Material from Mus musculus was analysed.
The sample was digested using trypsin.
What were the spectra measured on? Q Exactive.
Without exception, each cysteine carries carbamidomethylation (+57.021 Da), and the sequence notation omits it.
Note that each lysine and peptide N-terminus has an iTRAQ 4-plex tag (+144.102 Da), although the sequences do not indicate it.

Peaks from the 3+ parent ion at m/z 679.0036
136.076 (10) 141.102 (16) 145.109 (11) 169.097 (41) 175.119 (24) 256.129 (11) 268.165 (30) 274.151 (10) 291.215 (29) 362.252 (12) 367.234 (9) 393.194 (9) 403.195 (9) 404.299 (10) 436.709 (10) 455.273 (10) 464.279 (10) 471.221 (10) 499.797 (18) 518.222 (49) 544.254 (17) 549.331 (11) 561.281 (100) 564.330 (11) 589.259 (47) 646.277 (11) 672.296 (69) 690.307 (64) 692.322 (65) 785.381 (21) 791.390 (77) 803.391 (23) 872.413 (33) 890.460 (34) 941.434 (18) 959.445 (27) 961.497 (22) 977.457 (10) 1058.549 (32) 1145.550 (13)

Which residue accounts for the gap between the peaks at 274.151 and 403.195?
The step is 129.044; glutamate (E) has residue mass 129.043 and matches it.

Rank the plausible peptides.
1. EEDATLSSPAVVMPTMGR (0.99)

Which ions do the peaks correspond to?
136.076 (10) [?] 141.102 (16) [int(PA-CO)] 145.109 (11) [whole tag] 169.097 (41) [int(PA)] 175.119 (24) [y1+] 256.129 (11) [int(SPA)] 268.165 (30) [int(PAV)] 274.151 (10) [b1+] 291.215 (29) [?] 362.252 (12) [?] 367.234 (9) [int(PAVV)] 393.194 (9) [?] 403.195 (9) [b2+] 404.299 (10) [?] 436.709 (10) [?] 455.273 (10) [?] 464.279 (10) [?] 471.221 (10) [?] 499.797 (18) [?] 518.222 (49) [b3+] 544.254 (17) [y5-NH3+] 549.331 (11) [?] 561.281 (100) [y5+] 564.330 (11) [?] 589.259 (47) [b4+] 646.277 (11) [?] 672.296 (69) [b5-H2O+] 690.307 (64) [b5+] 692.322 (65) [y6+] 785.381 (21) [b6-H2O+] 791.390 (77) [y7+] 803.391 (23) [b6+] 872.413 (33) [b7-H2O+] 890.460 (34) [y8+] 941.434 (18) [?] 959.445 (27) [b8-H2O+] 961.497 (22) [y9+] 977.457 (10) [b8+] 1058.549 (32) [y10+] 1145.550 (13) [b10+]

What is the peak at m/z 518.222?
m/z 518.222 represents b3+, namely the first 3 residues (EED), charge 1+.

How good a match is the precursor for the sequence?
Computed m/z 679.0034, giving +0.3 ppm error.

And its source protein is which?
Methylmalonate-semialdehyde/malonate-semialdehyde dehydrogenase [acylating], mitochondrial (Aldh6a1, Q9EQ20), residues 518 to 535.